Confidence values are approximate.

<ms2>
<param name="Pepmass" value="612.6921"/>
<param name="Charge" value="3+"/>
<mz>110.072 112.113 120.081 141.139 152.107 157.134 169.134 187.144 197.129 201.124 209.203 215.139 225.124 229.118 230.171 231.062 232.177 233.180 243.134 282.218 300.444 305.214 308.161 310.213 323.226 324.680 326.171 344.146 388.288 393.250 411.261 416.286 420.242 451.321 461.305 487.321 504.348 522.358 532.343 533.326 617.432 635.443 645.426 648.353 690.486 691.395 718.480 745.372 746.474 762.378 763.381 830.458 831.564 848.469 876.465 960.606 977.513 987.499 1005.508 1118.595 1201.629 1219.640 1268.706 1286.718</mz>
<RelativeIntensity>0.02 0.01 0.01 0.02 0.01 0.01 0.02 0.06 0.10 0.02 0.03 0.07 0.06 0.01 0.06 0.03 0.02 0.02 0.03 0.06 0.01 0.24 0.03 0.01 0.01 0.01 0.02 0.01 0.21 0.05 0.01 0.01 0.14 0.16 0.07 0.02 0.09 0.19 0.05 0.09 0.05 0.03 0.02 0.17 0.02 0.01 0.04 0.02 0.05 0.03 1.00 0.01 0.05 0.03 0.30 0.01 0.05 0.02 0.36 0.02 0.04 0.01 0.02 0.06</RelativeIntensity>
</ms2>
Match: [+304.2071]-DIDDLELT[-18.0106]LAK[+304.2071], probability 0.80
Precursor neutral mass: 1835.054 Da
Annotated peaks: y1 at 451.321 | y2 at 522.358 | y3 at 635.443 | y4 at 718.480 | y5 at 831.564 | y5^2 at 416.286 | y6 at 960.606 | b1 at 420.242 | b2 at 533.326 | b3 at 648.353 | b4 at 763.381 | b5 at 876.465 | b6 at 1005.508 | b7 at 1118.595 | b8 at 1201.629 | y2-H2O at 504.348 | y3-H2O at 617.432 | y9-NH3 at 1286.718 | b4-H2O at 745.372 | b6-H2O at 987.499 | a5 at 848.469 | a6 at 977.513 | LT[-18.0106]-CO internal at 169.134 | LT[-18.0106] internal at 197.129 | ID-CO internal at 201.124 | LE-CO internal at 215.139 | LE-H2O internal at 225.124 | ID internal at 229.118 | DD internal at 231.062 | LE internal at 243.134 | ELT[-18.0106]-H2O internal at 308.161 | LT[-18.0106]L internal at 310.213 | ELT[-18.0106] internal at 326.171 | IDD internal at 344.146 | whole tag at 305.214

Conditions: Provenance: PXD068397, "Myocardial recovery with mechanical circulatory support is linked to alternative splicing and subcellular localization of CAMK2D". The sample derives from Homo sapiens. Enzyme used for proteolysis: trypsin. Instrument used: Q Exactive HF-X. Fragment peaks have been charge-reduced to 1+ wherever their charge could be determined.